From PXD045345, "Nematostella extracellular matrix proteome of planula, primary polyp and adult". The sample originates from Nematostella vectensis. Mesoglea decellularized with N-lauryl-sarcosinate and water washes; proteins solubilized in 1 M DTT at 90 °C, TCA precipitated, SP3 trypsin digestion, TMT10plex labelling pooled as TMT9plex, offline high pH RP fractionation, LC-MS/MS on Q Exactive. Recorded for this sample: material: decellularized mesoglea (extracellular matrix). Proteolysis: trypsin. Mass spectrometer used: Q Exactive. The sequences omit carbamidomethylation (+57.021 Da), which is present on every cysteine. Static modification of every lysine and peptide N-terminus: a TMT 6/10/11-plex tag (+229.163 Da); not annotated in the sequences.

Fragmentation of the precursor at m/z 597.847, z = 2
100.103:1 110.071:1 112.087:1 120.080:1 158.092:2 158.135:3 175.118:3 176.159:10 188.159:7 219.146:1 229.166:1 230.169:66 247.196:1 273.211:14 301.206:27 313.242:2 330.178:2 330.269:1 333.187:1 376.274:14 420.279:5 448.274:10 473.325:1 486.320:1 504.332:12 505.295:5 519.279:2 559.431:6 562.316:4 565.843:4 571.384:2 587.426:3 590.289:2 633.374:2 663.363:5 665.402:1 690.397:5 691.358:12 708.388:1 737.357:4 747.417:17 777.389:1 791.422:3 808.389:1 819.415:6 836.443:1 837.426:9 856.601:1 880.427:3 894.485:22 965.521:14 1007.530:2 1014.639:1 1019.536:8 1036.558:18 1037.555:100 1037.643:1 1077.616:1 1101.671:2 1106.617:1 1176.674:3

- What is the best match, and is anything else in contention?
  AFGGEQK
Reliability: 99%
Other candidates: nothing close

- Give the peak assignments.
  120.08 is F immonium | 230.17 is cleaved tag | 273.21 is a1 | 301.21 is b1 | 376.27 is y1 | 420.28 is a2 | 448.27 is b2 | 486.32 is y2-H2O | 504.33 is y2 | 505.30 is b3 | 562.32 is b4 | 633.37 is y3 | 663.36 is a5 | 690.40 is y4 | 691.36 is b5 | 747.42 is y5 | 791.42 is a6 | 819.42 is b6 | 894.49 is y6

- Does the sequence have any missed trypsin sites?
  The peptide contains none.